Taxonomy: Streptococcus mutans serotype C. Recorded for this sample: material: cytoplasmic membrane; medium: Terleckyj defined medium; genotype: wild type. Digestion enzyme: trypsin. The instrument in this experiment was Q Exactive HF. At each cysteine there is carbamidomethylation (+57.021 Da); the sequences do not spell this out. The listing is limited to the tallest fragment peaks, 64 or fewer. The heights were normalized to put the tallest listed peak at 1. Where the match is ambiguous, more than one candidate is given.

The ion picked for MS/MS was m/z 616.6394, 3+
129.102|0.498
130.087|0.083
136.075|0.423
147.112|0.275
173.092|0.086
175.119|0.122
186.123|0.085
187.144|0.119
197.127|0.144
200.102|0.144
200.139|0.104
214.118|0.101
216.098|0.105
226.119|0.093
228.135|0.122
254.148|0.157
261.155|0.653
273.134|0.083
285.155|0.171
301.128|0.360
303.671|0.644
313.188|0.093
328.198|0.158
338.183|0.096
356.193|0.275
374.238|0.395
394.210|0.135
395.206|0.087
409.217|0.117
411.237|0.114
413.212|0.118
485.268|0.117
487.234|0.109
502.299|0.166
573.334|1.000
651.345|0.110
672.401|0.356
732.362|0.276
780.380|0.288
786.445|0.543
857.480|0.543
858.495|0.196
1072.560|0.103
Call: GGLGAMMGTSQANVAQINK
Chance of being right: 99%
Calculated mass: 1846.9030 Da
Precursor mass error: -3.6 ppm
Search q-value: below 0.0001
Species: Streptococcus mutans
Neutral mass: 1846.896 Da
Order not fixed by the main ion series: G1-L3, M7-T9, S10-Q11
Labelled peaks:
147.112  y1
261.155  y2
374.238  y3
502.299  y4
573.334  y5
672.401  y6
786.445  y7
857.480  y8
1072.560  y10
228.135  b3
285.155  b4
356.193  b5
487.234  b6
129.102  y1-H2O
130.087  y1-NH3
485.268  y4-NH3
328.198  y6-NH3++
338.183  b5-H2O
200.139  a3
186.123  int NV-CO
200.102  int QA
214.118  int NV
216.098  int SQ
313.188  int AQI
413.212  int QANV